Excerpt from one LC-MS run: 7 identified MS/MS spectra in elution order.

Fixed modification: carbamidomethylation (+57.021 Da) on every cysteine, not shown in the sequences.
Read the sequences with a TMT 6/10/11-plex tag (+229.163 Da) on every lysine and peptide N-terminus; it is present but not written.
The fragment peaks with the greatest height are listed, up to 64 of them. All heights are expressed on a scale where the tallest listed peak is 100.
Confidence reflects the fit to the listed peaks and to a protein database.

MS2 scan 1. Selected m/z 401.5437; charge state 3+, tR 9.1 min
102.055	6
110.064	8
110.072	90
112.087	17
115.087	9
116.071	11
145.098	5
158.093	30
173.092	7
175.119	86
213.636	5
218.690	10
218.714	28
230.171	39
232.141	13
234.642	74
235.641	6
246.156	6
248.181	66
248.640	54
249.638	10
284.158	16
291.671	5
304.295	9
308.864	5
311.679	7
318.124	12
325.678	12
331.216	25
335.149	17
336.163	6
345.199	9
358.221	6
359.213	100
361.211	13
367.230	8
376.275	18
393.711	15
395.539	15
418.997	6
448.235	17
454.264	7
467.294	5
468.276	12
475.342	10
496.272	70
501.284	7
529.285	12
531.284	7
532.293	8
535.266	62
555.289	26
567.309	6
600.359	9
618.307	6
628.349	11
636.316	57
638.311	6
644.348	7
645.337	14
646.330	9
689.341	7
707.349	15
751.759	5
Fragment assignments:
y1+: 175.12
y2+: 335.15
y3+: 448.24
y4+: 535.27
y5+: 636.32
y6+: 707.35
b1+: 359.21
b2+: 496.27
b2++: 248.64
b3+: 567.31
b3++: 284.16
y1-NH3+: 158.09
y2-NH3+: 318.12
y5-H2O+: 618.31
y6-H2O+: 689.34
b4-H2O++: 325.68
a1+: 331.22
a2+: 468.28
precursor-H2O+++: 395.54
int AT-CO: 145.10
int AT: 173.09
imm E: 102.06
imm H: 110.07
imm R-NH3: 112.09
tag ion: 230.17
Peptide matches:
1) EHATSLCR: secure, 99%

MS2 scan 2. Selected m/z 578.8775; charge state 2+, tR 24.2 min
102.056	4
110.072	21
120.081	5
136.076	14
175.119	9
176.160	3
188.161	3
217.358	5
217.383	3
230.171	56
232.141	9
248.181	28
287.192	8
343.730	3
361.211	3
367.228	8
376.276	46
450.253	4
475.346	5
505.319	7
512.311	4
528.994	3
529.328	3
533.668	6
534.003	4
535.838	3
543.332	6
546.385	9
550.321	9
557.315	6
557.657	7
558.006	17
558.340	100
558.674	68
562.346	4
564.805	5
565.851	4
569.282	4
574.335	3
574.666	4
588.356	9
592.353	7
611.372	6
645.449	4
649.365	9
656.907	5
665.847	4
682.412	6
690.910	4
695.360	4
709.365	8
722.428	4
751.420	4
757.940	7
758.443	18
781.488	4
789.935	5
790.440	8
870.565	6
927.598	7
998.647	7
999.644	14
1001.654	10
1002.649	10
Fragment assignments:
y1+: 376.28
y2+: 475.35
y3+: 546.39
y4+: 645.45
y6+: 870.57
b1+: 287.19
b3+: 512.31
b4+: 611.37
b5+: 682.41
b6+: 781.49
tag ion: 230.17
Peptide matches:
1) GPQVAVK: probable, 90%

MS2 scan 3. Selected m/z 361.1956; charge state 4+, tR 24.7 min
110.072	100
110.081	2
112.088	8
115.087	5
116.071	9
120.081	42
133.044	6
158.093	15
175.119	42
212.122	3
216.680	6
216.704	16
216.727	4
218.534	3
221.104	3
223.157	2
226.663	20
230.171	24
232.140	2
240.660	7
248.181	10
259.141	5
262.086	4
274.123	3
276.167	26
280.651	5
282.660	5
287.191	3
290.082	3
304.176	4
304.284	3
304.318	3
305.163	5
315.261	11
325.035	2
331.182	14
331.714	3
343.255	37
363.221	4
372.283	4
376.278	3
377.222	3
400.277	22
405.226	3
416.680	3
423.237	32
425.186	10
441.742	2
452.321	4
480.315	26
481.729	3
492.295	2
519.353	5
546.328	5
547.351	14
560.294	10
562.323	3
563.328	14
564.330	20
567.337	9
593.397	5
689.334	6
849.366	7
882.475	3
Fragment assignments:
y1+: 175.12
y2+: 276.17
y3+: 423.24
y3++: 212.12
y4+: 560.29
y4++: 280.65
y5+: 689.33
y6+: 849.37
y6++: 425.19
y7++: 481.73
b1+: 343.26
b2+: 480.32
b2++: 240.66
b3+: 593.40
b4++: 377.22
b5+: 882.48
b5++: 441.74
y1-NH3+: 158.09
y2-NH3+: 259.14
y3-H2O+: 405.23
y6-NH3++: 416.68
a1+: 315.26
a2+: 452.32
int CE-CO: 262.09
int IC: 274.12
int CE: 290.08
imm H: 110.07
imm R-NH3: 112.09
imm F: 120.08
imm C(cam): 133.04
tag ion: 230.17
Peptide matches:
1) LHICEHFTR: secure, 99%

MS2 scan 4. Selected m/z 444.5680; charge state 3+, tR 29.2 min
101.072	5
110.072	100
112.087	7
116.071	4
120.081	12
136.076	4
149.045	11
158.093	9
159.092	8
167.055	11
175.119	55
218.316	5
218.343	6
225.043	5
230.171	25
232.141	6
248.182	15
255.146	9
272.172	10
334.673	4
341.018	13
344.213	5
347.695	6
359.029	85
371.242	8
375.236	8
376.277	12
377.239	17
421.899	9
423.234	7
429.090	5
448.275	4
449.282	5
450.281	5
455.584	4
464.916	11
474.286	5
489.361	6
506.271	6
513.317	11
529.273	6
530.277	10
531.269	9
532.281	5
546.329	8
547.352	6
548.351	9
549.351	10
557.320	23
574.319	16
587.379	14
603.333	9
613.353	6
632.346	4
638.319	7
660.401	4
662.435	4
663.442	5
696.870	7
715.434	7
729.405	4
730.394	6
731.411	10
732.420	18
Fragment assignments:
y1+: 175.12
y2+: 272.17
y3+: 371.24
y4+: 557.32
y5++: 347.70
b4+: 638.32
y1-NH3+: 158.09
y2-NH3+: 255.15
b4-CH4SO+: 574.32
precursor-CH4SO+++: 423.23
imm H: 110.07
imm R-NH3: 112.09
imm F: 120.08
imm W: 159.09
tag ion: 230.17
Peptide matches:
1) M(ox)GGFHWVPR: secure, 98%

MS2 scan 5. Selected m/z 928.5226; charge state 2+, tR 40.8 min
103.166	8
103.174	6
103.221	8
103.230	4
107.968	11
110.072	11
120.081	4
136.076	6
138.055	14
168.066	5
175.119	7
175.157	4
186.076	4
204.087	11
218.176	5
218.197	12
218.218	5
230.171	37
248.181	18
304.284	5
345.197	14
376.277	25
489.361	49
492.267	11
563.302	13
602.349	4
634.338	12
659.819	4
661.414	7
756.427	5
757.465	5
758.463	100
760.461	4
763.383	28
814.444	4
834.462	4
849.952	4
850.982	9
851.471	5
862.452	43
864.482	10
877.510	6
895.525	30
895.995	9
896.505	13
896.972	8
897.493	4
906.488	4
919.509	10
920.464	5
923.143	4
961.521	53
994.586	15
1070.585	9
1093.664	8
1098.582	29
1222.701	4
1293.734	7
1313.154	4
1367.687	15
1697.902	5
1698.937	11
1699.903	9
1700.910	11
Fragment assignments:
y1+: 376.28
y2+: 489.36
y4+: 661.41
y5+: 758.46
y6+: 895.53
y7+: 994.59
y8+: 1093.66
y9+: 1222.70
y10+: 1293.73
y12++: 756.43
b1+: 345.20
b2+: 492.27
b3+: 563.30
b4+: 634.34
b5+: 763.38
b6+: 862.45
b7+: 961.52
b8+: 1098.58
b11+: 1367.69
y6-H2O+: 877.51
a6+: 834.46
a8+: 1070.59
precursor-H2O++: 919.51
imm H: 110.07
imm F: 120.08
tag ion: 230.17
Peptide matches:
1) DFAAEVVHPGDLK: secure, 99%

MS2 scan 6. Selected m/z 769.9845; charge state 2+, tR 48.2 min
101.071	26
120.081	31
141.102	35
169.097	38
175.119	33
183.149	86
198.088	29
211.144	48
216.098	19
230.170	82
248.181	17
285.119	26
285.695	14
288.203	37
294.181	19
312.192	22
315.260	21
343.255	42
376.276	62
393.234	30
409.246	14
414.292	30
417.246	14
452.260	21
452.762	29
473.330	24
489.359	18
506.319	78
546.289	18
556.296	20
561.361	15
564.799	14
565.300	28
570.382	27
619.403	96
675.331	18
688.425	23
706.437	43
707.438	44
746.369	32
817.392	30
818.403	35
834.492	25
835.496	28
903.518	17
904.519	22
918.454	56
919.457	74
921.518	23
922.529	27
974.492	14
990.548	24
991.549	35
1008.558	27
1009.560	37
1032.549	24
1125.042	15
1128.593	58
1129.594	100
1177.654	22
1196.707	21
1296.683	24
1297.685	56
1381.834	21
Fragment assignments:
y1+: 376.28
y2+: 489.36
y9+: 1196.71
b1+: 343.26
b2+: 414.29
b3+: 561.36
a1+: 315.26
imm F: 120.08
tag ion: 230.17
Peptide matches:
1) IAFSTTSLLK: probable, 90%

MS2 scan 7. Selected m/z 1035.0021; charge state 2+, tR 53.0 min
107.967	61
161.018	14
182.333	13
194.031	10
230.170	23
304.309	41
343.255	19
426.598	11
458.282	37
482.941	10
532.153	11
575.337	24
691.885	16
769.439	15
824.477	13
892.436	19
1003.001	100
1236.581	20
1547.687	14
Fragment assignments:
y5+: 575.34
y8+: 892.44
y12+: 1236.58
b1+: 343.26
b2+: 458.28
precursor-CH4SO++: 1003.00
tag ion: 230.17
Peptide matches:
1) LDLM(ox)DAGTDAMDVLMGR: probable, 90%

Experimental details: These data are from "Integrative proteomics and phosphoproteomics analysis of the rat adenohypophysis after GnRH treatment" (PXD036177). Sample: Rattus norvegicus. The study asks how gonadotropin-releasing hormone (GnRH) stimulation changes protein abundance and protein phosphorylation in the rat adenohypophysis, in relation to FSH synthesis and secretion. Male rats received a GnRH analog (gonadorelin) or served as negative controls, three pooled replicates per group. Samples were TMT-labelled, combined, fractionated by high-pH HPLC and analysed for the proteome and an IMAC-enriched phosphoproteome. Experimental condition: material: adenohypophysis; multiplexed conditions: negative control and GnRH (gonadorelin) treated. Digestion was done with trypsin. MS2 spectra: HCD, acquired on Q Exactive HF.